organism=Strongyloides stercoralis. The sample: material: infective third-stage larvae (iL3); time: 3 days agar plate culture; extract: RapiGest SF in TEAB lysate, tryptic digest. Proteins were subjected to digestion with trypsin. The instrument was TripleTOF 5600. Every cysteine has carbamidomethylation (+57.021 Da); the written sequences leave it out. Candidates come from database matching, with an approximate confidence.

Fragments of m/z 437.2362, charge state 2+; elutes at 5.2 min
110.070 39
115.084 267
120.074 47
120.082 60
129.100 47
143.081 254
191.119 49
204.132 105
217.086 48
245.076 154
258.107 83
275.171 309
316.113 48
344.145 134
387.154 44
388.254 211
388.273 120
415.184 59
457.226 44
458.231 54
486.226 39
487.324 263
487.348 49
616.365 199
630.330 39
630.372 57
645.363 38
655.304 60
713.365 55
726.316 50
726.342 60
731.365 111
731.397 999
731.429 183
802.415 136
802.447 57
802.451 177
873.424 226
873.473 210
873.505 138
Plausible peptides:
1) AADEVIAGK (confidence 0.99)
Calculated monoisotopic mass: 872.4603 Da; Error: -2.9 ppm; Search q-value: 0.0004
Peaks accounted for: 115.08 [a2] | 143.08 [b2] | 204.13 [y2] | 245.08 [internal DE] | 258.11 [b3] | 275.17 [y3] | 316.11 [internal ADE] | 344.15 [internal DEV] | 387.15 [b4] | 388.25 [y4] | 415.18 [internal ADEV] | 457.23 [internal DEVI] | 486.23 [b5] | 487.32 [y5] | 616.37 [y6] | 731.40 [y7] | 802.42 [y8]